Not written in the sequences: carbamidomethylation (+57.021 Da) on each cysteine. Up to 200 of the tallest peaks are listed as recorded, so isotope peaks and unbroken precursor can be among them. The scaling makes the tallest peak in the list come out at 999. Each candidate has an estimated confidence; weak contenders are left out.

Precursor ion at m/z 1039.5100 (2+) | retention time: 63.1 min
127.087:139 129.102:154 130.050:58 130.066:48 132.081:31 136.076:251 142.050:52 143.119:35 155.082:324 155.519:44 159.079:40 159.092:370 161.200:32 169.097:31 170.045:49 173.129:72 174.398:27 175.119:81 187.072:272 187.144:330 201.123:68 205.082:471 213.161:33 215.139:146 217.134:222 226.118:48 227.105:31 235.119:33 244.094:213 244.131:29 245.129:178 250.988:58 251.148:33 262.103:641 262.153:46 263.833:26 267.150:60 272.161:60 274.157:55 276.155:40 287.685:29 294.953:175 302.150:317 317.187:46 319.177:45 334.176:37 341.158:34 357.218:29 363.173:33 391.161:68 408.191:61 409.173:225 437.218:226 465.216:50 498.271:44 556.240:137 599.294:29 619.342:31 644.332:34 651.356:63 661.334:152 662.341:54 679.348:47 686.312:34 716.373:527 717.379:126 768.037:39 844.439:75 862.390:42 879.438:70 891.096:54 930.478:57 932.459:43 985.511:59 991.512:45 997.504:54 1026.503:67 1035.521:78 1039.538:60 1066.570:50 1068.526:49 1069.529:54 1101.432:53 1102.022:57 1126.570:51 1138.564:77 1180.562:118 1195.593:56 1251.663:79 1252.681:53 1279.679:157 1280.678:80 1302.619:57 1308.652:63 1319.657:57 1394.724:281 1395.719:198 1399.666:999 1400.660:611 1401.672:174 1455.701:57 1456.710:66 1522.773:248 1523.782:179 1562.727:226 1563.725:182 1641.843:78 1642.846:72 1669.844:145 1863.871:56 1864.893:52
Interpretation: TLGPFYPSRLFDQFFGEG
ID confidence: 0.99
Chemical formula: C100H136N22O27
Calculated mass: 2076.9945 Da
Intensity explained: 68%
Cleavages seen: 11 of 17
Organism: Homo sapiens
Neutral mass: 2077.005 Da
Cleavage: one end was not made by the enzyme
Residues whose order the peaks leave open: T1-L2, P4-F5, S8-F11, E17-G18
Peak annotations: 205.08 -> y(2) +EG; 262.10 -> y(3) +G; 409.17 -> y(4) +F; 556.24 -> y(5) +F; 1302.62 -> y(11); 1399.67 -> y(12) +P; 1562.73 -> y(13) +Y; 1863.87 -> y(16) +GPF; 215.14 -> b(2) +TL; 272.16 -> b(3) +G; 679.35 -> b(6) +PFY; 1279.68 -> b(11); 1394.72 -> b(12) +D; 1522.77 -> b(13) +Q; 1669.84 -> b(14) +F; 187.07 -> y(2)-H2O; 244.09 -> y(3)-H2O; 391.16 -> y(4)-H2O; 599.29 -> y(10)-H2O^2+; 498.27 -> b(5)-H2O; 661.33 -> b(6)-H2O; 187.14 -> a(2); 651.36 -> a(6); 1641.84 -> a(14); 127.09 -> internal-GP-CO; 155.08 -> internal-GP; 217.13 -> internal-PF-CO; 245.13 -> internal-PF; 302.15 -> internal-GPF; 408.19 -> internal-PFY; 465.22 -> internal-GPFY; 716.37 -> internal-PSRLFD; 136.08 -> immonium Y; 662.34 -> b(6)-H2O iso1; 717.38 -> internal-PSRLFD iso1; 1280.68 -> b(11) iso1; 1395.72 -> b(12) iso1; 1400.66 -> y(12) iso1; 1401.67 -> y(12) iso2; 1523.78 -> b(13) iso1; 1563.73 -> y(13) iso1; 1642.85 -> a(14) iso1

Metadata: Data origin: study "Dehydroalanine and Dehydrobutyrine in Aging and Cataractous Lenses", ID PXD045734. The sample originates from Homo sapiens. Recorded for this sample: material: lens fiber cells; extract: urea-insoluble fraction; lens region: outer nucleus. The sample was digested using trypsin. The fragmentation method was HCD, and the measurements were made on Q Exactive.